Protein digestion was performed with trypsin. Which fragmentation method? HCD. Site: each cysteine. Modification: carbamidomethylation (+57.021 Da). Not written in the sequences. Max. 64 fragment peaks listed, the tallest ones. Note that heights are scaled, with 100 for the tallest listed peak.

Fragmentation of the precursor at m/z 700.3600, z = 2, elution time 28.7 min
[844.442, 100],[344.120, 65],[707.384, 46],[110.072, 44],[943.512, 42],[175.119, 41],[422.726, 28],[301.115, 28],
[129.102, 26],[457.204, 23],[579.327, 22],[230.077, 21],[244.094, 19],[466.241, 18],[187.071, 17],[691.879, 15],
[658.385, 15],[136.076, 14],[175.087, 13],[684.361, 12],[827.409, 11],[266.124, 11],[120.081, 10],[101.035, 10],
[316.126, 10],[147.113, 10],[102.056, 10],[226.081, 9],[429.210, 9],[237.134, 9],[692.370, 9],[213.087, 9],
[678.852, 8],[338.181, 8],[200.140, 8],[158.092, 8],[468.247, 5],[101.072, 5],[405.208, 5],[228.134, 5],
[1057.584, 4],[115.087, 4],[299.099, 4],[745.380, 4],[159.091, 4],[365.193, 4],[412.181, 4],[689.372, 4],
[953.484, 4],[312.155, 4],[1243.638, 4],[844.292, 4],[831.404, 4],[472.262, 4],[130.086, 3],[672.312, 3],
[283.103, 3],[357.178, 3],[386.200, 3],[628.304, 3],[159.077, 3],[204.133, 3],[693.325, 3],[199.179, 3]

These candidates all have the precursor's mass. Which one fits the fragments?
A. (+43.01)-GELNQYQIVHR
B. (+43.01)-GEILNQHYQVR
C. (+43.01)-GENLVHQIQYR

Option C, (+43.01)-GENLVHQIQYR.

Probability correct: 0.99
Annotated peaks:
844.442  y6
344.120  b3
707.384  y5
110.072  immonium H
943.512  y7
175.119  y1
422.726  y6 2+
457.204  b4
579.327  y4
230.077  b2
244.094  int. EN
466.241  y3
136.076  immonium Y
827.409  y6-NH3
266.124  int. HQ
101.035  b1
316.126  a3
102.056  immonium E
226.081  int. EN-H2O
429.210  a4
237.134  int. VH
338.181  y2
200.140  int. NL-CO
158.092  y1-NH3
101.072  immonium Q
228.134  int. NL
365.193  int. VHQ
472.262  y7 2+
357.178  int. ENL
693.325  b6